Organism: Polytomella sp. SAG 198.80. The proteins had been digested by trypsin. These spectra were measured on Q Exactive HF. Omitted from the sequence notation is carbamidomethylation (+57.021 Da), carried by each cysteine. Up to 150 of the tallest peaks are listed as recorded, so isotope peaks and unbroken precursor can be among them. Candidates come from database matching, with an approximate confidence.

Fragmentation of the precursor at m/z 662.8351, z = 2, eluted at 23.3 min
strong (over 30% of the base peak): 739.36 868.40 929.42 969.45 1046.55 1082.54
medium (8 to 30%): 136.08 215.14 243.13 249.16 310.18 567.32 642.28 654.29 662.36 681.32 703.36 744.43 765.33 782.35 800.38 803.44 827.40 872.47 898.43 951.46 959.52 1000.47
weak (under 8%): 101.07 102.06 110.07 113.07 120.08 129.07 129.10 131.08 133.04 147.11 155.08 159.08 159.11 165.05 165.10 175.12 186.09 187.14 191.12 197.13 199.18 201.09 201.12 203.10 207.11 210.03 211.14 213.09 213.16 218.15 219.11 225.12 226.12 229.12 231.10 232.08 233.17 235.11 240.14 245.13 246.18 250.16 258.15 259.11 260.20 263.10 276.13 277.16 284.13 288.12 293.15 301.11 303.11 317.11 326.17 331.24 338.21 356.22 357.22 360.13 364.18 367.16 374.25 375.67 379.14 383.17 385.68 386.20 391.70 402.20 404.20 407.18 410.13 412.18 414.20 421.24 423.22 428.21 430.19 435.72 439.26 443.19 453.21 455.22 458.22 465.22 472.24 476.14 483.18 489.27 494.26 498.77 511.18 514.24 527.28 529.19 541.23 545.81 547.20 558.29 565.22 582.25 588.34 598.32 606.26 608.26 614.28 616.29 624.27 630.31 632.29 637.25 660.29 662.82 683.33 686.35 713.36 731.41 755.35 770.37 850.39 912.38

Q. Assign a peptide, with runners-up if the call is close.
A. EIITEGDGSIKY (confidence 99%)

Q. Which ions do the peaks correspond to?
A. 102.06 [a1], 136.08 [imm Y], 215.14 [a2], 225.12 [b2-H2O], 240.14 [internal GSI-H2O], 243.13 [b2], 258.15 [internal GSI], 288.12 [internal TEG], 293.15 [y2-NH3], 310.18 [y2], 317.11 [internal GDGS], 338.21 [b3-H2O], 356.22 [b3], 439.26 [b4-H2O], 567.32 [y5], 739.36 [y7], 850.39 [y8-H2O], 868.40 [y8], 969.45 [y9], 1082.54 [y10]

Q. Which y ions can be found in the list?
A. y2, y5, y7, y8, y9 and y10.

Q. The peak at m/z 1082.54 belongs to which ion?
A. You are looking at y10 at m/z 1082.54, which corresponds to the last 10 residues (ITEGDGSIKY), charge 1+.

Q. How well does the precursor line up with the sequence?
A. The theoretical value, m/z 662.8352, yields a relative error of -0.1 ppm.